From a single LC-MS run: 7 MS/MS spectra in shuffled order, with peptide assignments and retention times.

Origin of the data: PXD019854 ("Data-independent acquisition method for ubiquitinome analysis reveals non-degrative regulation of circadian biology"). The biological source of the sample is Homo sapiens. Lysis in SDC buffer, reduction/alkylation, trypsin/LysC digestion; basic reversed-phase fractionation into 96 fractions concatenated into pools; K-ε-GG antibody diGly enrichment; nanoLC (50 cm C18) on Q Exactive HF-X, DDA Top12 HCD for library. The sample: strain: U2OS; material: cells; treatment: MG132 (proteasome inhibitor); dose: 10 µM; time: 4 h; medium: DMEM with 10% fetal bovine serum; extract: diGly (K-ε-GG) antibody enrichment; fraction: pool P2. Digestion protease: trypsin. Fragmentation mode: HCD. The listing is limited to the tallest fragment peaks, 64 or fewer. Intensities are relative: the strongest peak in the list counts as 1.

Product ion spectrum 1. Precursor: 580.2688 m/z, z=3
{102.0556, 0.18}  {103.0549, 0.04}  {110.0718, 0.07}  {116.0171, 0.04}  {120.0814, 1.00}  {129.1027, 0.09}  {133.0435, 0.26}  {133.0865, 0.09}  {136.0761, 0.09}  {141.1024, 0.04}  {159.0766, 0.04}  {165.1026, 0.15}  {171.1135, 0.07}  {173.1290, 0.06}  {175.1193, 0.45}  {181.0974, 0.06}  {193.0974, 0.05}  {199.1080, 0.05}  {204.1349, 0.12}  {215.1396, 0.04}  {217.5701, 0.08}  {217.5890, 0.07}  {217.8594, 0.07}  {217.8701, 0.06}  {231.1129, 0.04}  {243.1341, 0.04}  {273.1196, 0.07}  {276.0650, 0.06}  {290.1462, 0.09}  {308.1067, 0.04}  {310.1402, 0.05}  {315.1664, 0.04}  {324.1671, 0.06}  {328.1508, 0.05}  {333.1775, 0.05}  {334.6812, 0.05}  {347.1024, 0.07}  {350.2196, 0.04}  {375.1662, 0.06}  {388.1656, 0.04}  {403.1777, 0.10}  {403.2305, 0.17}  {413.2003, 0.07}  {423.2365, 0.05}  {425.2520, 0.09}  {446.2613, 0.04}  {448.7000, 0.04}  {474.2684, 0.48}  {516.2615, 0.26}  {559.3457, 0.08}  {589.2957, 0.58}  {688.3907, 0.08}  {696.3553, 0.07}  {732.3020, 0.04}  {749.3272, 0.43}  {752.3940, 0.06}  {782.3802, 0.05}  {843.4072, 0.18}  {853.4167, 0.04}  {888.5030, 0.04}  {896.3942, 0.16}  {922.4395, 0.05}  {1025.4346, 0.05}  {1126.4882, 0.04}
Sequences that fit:
1) K[+114.0429]C[+57.0215]LPTEFC[+57.0215]DALDR (0.99)
Fragment assignments: 102.06 is imm(E), 120.08 is imm(F), 133.04 is imm(C(cam)), 171.11 is internal PT-28, 175.12 is y1, 181.10 is internal PT-18, 199.11 is internal PT, 273.12 is y2-17, 276.07 is internal C[+57.0215]D, 290.15 is y2, 308.11 is internal FC[+57.0215], 310.14 is internal PTE-18, 328.15 is internal PTE, 347.10 is internal C[+57.0215]DA, 375.17 is y6^2, 403.18 is b2, 403.23 is y3, 413.20 is b6-18^2, 448.70 is y7^2, 474.27 is y4, 516.26 is b3, 589.30 is y5, 696.36 is b5-18, 732.30 is y6-17, 749.33 is y6, 843.41 is b6, 896.39 is y7, 1025.43 is y8, 1126.49 is y9
Probable co-eluting peptide: VSHVSTGGGASLELLEGK, 3+, precursor 580.98. Ions: 204.13 is y2, 324.17 is b3, 333.18 is y3, 423.24 is b4, 446.26 is y4, 559.35 is y5, 688.39 is y6, 782.38 is b9, 853.42 is b10, 888.50 is y8
Recorded at 64.2 min

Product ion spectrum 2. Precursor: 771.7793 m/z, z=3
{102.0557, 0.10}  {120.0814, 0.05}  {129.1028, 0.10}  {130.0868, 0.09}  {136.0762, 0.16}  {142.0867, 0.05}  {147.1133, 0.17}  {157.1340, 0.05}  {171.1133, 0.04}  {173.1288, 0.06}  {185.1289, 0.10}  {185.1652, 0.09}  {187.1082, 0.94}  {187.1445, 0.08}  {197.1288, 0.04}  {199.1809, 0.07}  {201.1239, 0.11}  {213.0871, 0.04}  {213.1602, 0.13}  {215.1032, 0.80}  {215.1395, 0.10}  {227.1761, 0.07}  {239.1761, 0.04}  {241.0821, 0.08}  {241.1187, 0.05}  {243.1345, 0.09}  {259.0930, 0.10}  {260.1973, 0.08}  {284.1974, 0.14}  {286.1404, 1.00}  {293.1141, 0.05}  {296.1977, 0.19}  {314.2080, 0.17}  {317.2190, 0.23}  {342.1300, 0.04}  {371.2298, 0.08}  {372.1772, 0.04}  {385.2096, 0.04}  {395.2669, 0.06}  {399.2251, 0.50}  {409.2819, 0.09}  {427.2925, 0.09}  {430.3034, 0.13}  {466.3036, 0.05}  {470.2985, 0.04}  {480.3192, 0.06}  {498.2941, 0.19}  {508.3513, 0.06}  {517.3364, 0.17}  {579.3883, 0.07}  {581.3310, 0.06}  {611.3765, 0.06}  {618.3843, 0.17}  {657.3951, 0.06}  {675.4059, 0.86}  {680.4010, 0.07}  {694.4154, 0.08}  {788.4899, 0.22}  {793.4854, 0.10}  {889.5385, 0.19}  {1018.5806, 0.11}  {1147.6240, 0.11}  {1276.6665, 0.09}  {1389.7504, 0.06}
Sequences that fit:
1) DVALVLTVLLEEETLGTSLGLK (0.99)
Fragment assignments: 102.06 is imm(E), 129.10 is y1-18, 130.09 is y1-17, 147.11 is y1, 157.13 is internal AL-28, 171.11 is internal VA, 173.13 is internal TV-28, 185.13 is internal AL, 185.17 is internal LV-28, 187.11 is a2, 187.14 is internal LT-28, 197.13 is internal LT-18, 199.18 is internal LL-28, 201.12 is internal TV, 213.16 is internal LV, 215.10 is b2, 215.14 is internal LT, 227.18 is internal LL, 241.08 is internal EE-18, 243.13 is internal LE, 259.09 is internal EE, 260.20 is y2, 284.20 is internal VAL, 286.14 is b3, 296.20 is internal VLT-18, 314.21 is internal VLT, 317.22 is y3, 371.23 is a4, 372.18 is internal LEE, 399.23 is b4, 427.29 is internal LVLT, 430.30 is y4, 470.30 is a5, 498.29 is b5, 517.34 is y5, 611.38 is b6, 618.38 is y6, 657.40 is y7-18, 675.41 is y7, 694.42 is b7-18, 788.49 is y8, 793.49 is b8-18, 889.54 is y9, 1018.58 is y10, 1147.62 is y11, 1276.67 is y12, 1389.75 is y13
Recorded at 112.5 min

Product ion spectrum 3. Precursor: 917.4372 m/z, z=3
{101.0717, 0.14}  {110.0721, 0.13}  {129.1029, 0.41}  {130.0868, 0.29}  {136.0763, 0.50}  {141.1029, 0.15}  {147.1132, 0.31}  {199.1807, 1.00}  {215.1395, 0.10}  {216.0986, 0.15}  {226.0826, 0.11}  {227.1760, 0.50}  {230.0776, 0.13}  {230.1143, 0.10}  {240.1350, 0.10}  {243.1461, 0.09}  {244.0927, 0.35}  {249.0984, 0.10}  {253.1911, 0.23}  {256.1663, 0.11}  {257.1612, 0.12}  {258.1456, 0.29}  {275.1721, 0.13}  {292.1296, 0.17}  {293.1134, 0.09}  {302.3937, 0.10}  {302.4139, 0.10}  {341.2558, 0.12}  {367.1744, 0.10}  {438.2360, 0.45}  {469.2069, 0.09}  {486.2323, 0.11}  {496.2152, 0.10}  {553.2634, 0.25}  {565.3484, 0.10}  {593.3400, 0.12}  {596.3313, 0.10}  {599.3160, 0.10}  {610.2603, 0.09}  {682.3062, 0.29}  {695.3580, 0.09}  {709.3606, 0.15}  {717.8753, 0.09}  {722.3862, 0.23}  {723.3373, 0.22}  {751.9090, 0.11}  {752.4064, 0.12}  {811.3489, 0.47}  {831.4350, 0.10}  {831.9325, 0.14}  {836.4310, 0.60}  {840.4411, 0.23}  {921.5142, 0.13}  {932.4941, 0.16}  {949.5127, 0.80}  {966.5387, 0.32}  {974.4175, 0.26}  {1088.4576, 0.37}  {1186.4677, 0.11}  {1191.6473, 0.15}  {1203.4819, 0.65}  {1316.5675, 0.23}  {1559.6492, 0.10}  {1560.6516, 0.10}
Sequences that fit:
1) LLTQHENIK[+114.0429]NEIDNYEEDYQK (0.99)
Fragment assignments: 101.07 is imm(Q), 110.07 is imm(H), 129.10 is y1-18, 130.09 is y1-17, 136.08 is imm(Y), 147.11 is y1, 199.18 is a2, 215.14 is internal LT, 216.10 is internal EN-28, 226.08 is internal EN-18, 227.18 is b2, 230.08 is internal DN, 230.11 is internal TQ, 244.09 is internal EN, 257.16 is y2-18, 258.15 is y2-17, 275.17 is y2, 292.13 is internal YQ, 293.11 is internal YE, 367.17 is internal TQH, 438.24 is y3, 486.23 is internal K[+114.0429]NE, 496.22 is internal TQHE, 553.26 is y4, 565.35 is a5, 593.34 is b5, 596.33 is b9^2, 599.32 is internal ENIK[+114.0429], 682.31 is y5, 709.36 is b11-17^2, 717.88 is b11^2, 722.39 is b6, 811.35 is y6, 831.93 is b13^2, 836.43 is b7, 921.51 is a8, 932.49 is b8-17, 949.51 is b8, 974.42 is y7, 1088.46 is y8, 1186.47 is y9-17, 1191.65 is b9, 1203.48 is y9, 1316.57 is y10, 1559.65 is y12, 1560.65 is y12 iso1
Recorded at 62.0 min

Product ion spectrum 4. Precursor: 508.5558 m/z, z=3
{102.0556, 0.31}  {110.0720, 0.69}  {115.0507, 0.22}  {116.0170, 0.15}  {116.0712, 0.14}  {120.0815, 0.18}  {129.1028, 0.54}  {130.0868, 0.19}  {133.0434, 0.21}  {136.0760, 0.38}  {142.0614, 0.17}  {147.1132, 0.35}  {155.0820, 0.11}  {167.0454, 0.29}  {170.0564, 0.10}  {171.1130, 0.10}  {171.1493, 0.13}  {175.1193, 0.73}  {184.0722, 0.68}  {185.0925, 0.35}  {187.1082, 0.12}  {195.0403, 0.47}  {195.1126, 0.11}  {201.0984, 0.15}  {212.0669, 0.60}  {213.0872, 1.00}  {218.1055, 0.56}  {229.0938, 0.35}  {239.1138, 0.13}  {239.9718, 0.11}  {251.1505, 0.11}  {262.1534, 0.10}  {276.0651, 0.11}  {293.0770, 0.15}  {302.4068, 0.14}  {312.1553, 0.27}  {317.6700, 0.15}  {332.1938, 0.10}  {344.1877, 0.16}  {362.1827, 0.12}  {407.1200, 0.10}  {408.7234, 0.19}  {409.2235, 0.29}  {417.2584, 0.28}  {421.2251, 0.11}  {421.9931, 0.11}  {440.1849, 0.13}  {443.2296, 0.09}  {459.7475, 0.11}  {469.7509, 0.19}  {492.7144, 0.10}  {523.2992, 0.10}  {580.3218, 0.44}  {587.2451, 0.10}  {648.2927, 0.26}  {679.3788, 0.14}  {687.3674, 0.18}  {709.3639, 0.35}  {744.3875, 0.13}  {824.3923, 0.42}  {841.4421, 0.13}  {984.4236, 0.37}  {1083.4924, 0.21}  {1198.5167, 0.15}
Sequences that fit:
1) NNPDVC[+57.0215]DEYK[+114.0429]R (0.99)
Fragment assignments: 102.06 is imm(E), 133.04 is imm(C(cam)), 136.08 is imm(Y), 175.12 is y1, 201.10 is a2, 212.07 is b2-17, 229.09 is b2, 312.16 is internal PDV, 417.26 is y2, 492.71 is y6^2, 580.32 is y3, 648.29 is y9^2, 709.36 is y4, 824.39 is y5, 984.42 is y6, 1083.49 is y7, 1198.52 is y8
Recorded at 22.0 min

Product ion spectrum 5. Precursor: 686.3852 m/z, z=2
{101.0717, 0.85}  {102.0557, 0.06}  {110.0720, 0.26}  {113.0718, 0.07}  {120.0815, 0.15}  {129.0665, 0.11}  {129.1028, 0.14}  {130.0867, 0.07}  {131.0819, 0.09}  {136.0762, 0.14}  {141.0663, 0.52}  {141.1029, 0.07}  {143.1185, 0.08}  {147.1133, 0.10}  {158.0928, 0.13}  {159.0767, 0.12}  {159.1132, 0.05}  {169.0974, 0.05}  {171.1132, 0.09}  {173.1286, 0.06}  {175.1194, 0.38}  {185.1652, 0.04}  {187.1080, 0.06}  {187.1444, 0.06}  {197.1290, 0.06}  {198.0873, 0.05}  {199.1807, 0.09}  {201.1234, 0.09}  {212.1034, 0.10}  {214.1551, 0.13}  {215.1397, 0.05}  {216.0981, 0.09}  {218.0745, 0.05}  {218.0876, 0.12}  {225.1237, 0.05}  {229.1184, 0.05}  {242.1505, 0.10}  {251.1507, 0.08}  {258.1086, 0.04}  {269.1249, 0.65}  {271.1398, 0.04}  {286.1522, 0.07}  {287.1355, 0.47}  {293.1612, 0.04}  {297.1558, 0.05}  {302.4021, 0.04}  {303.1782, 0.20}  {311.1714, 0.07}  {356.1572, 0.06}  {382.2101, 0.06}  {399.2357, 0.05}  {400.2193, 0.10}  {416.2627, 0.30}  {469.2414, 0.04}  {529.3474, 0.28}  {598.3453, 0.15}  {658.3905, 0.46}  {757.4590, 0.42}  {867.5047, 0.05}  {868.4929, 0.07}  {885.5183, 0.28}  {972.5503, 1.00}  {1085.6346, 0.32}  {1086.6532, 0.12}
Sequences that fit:
1) GTQLSQVEILQR (0.99)
Fragment assignments: 101.07 is imm(Q), 102.06 is imm(E), 131.08 is a2, 141.07 is b2-18, 158.09 is y1-17, 159.08 is b2, 173.13 is internal LS-28, 175.12 is y1, 198.09 is internal SQ-18, 201.12 is internal LS, 214.16 is internal QL-28, 216.10 is internal SQ, 229.12 is internal VE, 242.15 is internal QL, 269.12 is b3-18, 286.15 is y2-17, 287.14 is b3, 303.18 is y2, 382.21 is b4-18, 399.24 is y3-17, 400.22 is b4, 416.26 is y3, 469.24 is b5-18, 529.35 is y4, 598.35 is y10-18^2, 658.39 is y5, 757.46 is y6, 867.50 is y7-18, 868.49 is y7-17, 885.52 is y7, 972.55 is y8, 1085.63 is y9
Recorded at 65.9 min

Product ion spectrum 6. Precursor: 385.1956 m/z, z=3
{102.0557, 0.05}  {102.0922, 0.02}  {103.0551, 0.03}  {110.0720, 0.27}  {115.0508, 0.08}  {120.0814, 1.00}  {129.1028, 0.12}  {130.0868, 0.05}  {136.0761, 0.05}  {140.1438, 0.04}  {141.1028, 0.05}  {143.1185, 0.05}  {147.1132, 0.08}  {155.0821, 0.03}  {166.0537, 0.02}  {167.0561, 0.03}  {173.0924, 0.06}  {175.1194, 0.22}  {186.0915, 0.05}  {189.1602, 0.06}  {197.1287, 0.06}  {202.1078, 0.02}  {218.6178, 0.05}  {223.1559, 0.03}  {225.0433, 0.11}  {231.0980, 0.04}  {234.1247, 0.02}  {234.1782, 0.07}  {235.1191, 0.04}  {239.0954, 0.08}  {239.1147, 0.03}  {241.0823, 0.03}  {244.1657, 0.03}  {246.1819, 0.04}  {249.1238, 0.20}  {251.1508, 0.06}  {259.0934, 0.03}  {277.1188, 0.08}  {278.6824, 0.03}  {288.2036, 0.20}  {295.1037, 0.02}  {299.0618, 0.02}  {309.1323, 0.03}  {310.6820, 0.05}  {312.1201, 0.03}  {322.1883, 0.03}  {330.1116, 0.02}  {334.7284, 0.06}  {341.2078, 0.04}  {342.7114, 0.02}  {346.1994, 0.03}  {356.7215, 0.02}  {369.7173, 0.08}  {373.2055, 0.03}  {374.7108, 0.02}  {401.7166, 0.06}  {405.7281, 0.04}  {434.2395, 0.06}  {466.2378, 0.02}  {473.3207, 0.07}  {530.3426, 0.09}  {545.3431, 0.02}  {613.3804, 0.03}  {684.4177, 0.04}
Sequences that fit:
1) FEEAM[+15.9949]K[+114.0429]LR (0.99)
Fragment assignments: 102.06 is imm(E), 120.08 is imm(F), 175.12 is y1, 231.10 is internal EE-28, 241.08 is internal EE-18, 249.12 is a2, 259.09 is internal EE, 277.12 is b2, 288.20 is y2, 342.71 is y5-64^2, 374.71 is y5^2, 530.34 is y3, 613.38 is y4-64, 684.42 is y5-64
Recorded at 23.6 min

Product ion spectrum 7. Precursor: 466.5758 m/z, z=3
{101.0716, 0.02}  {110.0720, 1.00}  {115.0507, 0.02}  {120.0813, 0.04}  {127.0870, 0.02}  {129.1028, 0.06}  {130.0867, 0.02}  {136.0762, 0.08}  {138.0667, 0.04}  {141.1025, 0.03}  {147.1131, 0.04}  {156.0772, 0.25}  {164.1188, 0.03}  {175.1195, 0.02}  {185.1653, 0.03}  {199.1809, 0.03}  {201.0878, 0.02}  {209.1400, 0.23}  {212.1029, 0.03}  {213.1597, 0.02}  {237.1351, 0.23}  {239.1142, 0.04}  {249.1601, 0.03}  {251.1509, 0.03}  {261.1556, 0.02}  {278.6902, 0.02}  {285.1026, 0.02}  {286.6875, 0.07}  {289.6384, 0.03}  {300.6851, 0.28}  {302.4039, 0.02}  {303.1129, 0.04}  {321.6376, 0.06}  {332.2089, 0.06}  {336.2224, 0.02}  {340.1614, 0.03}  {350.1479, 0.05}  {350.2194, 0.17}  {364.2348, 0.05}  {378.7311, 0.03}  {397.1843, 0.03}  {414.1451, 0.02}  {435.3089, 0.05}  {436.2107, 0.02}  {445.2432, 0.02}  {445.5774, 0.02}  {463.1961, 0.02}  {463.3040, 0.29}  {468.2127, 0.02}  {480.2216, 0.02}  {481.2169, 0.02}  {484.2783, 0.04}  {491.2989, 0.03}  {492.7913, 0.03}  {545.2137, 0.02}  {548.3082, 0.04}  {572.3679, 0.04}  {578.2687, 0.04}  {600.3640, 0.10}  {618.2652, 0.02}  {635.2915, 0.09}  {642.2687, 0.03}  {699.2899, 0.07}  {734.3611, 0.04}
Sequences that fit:
1) HVIIHVGPNQM[+15.9949]H (0.99)
Fragment assignments: 101.07 is imm(Q), 110.07 is imm(H), 138.07 is y1-18, 156.08 is y1, 185.17 is internal VI-28, 209.14 is a2, 212.10 is internal PN, 213.16 is internal VI, 237.14 is b2, 239.11 is y2-64, 251.15 is internal IH, 285.10 is y2-18, 289.64 is y5-64^2, 300.69 is b5^2, 303.11 is y2, 321.64 is y5^2, 332.21 is b3-18, 340.16 is internal PNQ, 350.15 is y6^2, 350.22 is b3, 364.23 is internal IIH, 378.73 is b7^2, 397.18 is internal GPNQ, 414.15 is y3-17, 435.31 is a4, 436.21 is y8-64^2, 445.24 is parent-64^3, 445.58 is parent-64^3 iso1, 463.30 is b4, 468.21 is y8^2, 481.22 is y4-64, 484.28 is b9^2, 545.21 is y4, 548.31 is b10^2, 572.37 is a5, 578.27 is y5-64, 600.36 is b5, 635.29 is y6-64, 642.27 is y5, 699.29 is y6, 734.36 is y7-64
Recorded at 29.7 min